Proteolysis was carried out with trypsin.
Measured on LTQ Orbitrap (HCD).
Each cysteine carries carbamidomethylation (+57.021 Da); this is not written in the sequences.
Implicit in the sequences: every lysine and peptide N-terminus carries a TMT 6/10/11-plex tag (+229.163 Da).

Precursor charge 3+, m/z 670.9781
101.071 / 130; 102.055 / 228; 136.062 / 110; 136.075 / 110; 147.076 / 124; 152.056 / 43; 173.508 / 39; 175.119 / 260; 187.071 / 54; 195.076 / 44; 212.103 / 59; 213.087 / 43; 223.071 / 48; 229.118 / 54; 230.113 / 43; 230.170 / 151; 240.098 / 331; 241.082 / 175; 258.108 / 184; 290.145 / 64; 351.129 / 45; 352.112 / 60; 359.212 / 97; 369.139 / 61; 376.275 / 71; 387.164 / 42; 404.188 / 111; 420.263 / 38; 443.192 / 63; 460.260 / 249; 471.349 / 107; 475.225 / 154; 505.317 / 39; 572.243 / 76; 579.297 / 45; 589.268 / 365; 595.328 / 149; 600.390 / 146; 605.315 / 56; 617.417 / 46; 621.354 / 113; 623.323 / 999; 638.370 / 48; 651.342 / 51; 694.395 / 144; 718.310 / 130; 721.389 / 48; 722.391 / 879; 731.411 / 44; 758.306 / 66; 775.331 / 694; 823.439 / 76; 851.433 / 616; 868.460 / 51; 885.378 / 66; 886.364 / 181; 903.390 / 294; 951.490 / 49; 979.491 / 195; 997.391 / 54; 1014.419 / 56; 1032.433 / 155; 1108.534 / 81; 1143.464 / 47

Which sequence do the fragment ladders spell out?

Precursor at m/z 670.9781 and 3+, hence neutral mass 2009.912 Da.

y fragments, read from the C-terminus, starting with one water and one proton (19.018):
y1 175.119: +156.101 = R
y2 290.145: +115.026 = D
y3 404.188: +114.043 = N
y4 475.225: +71.037 = A
y5 589.268: +114.043 = N
y6 718.310: +129.042 = E
y7 775.331: +57.021 = G
y8 903.390: +128.059 = Q
y9 1032.433: +129.043 = E
Mass difference, last y ion to MH+: 978.49 = an unresolved gap

The b ions, taken from the N-terminus, build up from a proton (1.007):
b1 359.212: +358.205 = E with the terminal +229.16
b2 460.260: +101.048 = T
b3 623.323: +163.063 = Y
b4 722.391: +99.068 = V
b5 851.433: +129.042 = E
b6 979.491: +128.058 = Q
b7 1108.534: +129.043 = E

Assigned peptide ETYVEQEQGENANDR, theoretical mass 2009.913 Da.

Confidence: confident
Assignments:
- y1, 175.119
- y2, 290.145
- y3, 404.188
- y4, 475.225
- y5, 589.268
- y6, 718.310
- y7, 775.331
- y8, 903.390
- y9, 1032.433
- b1, 359.212
- b2, 460.260
- b3, 623.323
- b4, 722.391
- b5, 851.433
- b6, 979.491
- b7, 1108.534
- y3-NH3, 387.164
- y5-NH3, 572.243
- y7-NH3, 758.306
- y8-H2O, 885.378
- y8-NH3, 886.364
- y8-H2O^2, 443.192
- y9-H2O, 1014.419
- y10-NH3, 1143.464
- b3-H2O, 605.315
- a3, 595.328
- a4, 694.395
- a5, 823.439
- internal-GE, 187.071
- internal-VE, 229.118
- internal-EQ-CO, 230.113
- internal-EQ-H2O, 240.098
- internal-EQ, 258.108
- imm(Q), 101.071
- imm(E), 102.055
- imm(Y), 136.075
- cleaved tag, 230.170